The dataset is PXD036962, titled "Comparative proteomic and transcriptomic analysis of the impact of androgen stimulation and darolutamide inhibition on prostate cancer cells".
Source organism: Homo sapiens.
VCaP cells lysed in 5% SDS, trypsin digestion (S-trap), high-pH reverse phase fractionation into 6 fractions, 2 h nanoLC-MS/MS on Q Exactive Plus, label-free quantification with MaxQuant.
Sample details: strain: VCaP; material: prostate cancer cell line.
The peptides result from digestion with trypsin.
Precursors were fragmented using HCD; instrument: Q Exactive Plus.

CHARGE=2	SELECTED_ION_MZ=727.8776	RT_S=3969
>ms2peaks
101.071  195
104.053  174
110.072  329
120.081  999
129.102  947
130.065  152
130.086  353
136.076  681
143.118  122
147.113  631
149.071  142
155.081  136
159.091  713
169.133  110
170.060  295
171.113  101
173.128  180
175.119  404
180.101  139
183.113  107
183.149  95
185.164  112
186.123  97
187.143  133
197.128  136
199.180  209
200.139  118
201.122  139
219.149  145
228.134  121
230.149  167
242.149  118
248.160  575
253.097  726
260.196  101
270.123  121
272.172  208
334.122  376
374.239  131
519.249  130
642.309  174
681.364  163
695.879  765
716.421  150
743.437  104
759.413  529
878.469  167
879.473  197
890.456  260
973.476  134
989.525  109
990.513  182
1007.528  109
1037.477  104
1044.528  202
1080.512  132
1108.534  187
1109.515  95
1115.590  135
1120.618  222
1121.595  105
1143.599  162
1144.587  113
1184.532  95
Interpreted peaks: y1 at 147.113 | y2 at 248.160 | b6 at 759.413 | b7 at 890.456 | b8²⁺ at 519.249 | b9 at 1108.534 | y1-H2O at 129.102 | y1-NH3 at 130.086 | y2-H2O at 230.149 | y9-CH4SO at 1007.528 | b9-CH4SO at 1044.528 | b10-CH4SO at 1143.599 | parent-CH4SO²⁺ at 695.879 | imm(M) at 104.053 | imm(F) at 120.081
Proposed sequence: RLNIFDMM[Oxidation]AVTK (strong, 95%)
Monoisotopic mass: 1453.7421 Da
Mass error: -1.0 ppm
Matched intensity: 40%
Bond coverage: 6 of 11
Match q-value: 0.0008
Taxon: Homo sapiens
Neutral mass: 1453.741 Da